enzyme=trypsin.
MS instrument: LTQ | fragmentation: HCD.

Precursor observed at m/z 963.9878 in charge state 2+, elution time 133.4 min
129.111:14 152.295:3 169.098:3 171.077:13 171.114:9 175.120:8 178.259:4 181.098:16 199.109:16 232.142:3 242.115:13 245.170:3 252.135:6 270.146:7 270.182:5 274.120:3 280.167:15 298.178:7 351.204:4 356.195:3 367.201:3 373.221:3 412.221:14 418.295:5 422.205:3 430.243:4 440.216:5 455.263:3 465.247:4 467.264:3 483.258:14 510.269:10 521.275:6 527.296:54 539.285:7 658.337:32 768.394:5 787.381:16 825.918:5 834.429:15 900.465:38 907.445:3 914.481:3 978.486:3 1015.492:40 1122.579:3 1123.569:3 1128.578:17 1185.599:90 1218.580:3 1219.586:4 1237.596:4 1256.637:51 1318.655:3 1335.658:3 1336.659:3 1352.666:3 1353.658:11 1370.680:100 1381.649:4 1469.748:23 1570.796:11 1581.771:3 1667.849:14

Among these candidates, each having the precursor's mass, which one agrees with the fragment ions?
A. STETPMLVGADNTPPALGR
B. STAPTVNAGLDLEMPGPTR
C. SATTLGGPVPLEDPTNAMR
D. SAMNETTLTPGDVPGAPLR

(B)

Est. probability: 99%
Peaks accounted for:
- y13, 1370.680
- y11, 1185.599
- y5, 527.296
- y12, 1256.637
- y9, 1015.492
- y8, 900.465
- y6, 658.337
- y14, 1469.748
- y10, 1128.578
- y7, 787.381
- internal PT-18, 181.098
- internal PT, 199.109
- internal PTV-18, 280.167
- y16^2, 834.429
- y16, 1667.849
- internal PTVN, 412.221
- internal PTVNA, 483.258
- b2-18, 171.077
- b3-18, 242.115
- y15, 1570.796
- y13-17, 1353.658
- y5-17, 510.269
- internal GL, 171.114
- y1, 175.120
- internal PTV, 298.178
- b6-18, 539.285
- internal TAP, 270.146
- internal PGP, 252.135
- b5-18, 440.216
- y16-17^2, 825.918
- y4, 430.243
- y3-17, 356.195
- y3, 373.221
- b12-17, 1123.569
- internal AP, 169.098
- y13-18, 1352.666
- b12-18, 1122.579